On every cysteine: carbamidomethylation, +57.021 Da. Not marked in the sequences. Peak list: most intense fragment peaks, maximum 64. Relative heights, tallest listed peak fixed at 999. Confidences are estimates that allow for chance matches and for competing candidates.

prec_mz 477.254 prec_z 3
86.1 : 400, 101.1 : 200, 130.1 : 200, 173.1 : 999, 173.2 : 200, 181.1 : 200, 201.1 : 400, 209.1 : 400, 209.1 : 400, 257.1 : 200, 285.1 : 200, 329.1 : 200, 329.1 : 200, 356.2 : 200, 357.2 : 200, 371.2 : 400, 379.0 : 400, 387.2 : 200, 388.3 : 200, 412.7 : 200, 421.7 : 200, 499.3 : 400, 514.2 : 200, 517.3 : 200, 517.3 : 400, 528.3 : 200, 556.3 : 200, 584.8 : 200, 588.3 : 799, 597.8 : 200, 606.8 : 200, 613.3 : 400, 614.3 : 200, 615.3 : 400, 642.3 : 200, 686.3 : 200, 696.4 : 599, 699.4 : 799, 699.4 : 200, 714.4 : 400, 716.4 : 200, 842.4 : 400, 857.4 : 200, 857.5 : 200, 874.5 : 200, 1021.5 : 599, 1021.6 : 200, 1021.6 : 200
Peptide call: ESTGGLGAGGIPDIGK at M+1 (likely)
Precursor neutral mass: 1428.740 Da (M+1 peak)
Peak annotations:
699.4 → y7
86.1 → Imm-L/I
379.0 → y8^2+
499.3 → y11^2+ or b12^2+
613.3 → b14^2+
130.1 → y1-NH3
517.3 → a6
556.3 → y13^2+
597.8 → y14-H2O^2+
606.8 → y14^2+
642.3 → y6

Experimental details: Sample conditions: organism: Helicobacter pylori. The digesting enzyme was trypsin. Expect fragment mass errors of up to 0.5 m/z.